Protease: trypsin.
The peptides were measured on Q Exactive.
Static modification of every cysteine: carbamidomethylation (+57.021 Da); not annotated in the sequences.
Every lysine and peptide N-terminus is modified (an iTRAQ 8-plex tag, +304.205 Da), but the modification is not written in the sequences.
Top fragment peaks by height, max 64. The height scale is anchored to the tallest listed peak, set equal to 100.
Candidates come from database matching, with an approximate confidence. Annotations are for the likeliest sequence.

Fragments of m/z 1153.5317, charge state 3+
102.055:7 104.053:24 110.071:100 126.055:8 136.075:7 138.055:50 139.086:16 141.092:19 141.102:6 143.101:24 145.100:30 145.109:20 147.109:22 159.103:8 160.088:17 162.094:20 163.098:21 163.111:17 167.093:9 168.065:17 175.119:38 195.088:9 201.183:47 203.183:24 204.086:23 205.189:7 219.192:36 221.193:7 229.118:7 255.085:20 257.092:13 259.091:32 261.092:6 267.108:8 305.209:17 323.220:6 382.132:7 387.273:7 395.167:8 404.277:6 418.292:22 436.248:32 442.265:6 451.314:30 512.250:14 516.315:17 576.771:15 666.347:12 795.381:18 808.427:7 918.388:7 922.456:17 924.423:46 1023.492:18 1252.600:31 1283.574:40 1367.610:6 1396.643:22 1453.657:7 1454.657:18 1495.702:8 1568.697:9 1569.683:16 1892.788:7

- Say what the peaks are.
  * 175.12 = y1
* 387.27 = y3
* 516.32 = y4
* 808.43 = y6
* 922.46 = y7
* 1252.60 = y10
* 1367.61 = y11
* 1454.66 = y12
* 1569.68 = y13
* 918.39 = y15^2
* 1892.79 = y16
* 436.25 = b1
* 666.35 = b3
* 795.38 = b4
* 924.42 = b5
* 1023.49 = b6
* 1283.57 = b8
* 1396.64 = b9
* 167.09 = int. GH-CO
* 195.09 = int. GH
* 229.12 = int. EV
* 259.09 = int. EE
* 267.11 = int. HE
* 382.13 = int. HED
* 395.17 = int. AGHE
* 102.06 = imm E
* 104.05 = imm M
* 110.07 = imm H
* 136.08 = imm Y
* 305.21 = tag ion

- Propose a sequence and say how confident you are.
  MTEEEVEMLVAGHEDSN(deam)GCINYEELVR
Conf.: 0.98
Runners-up: none close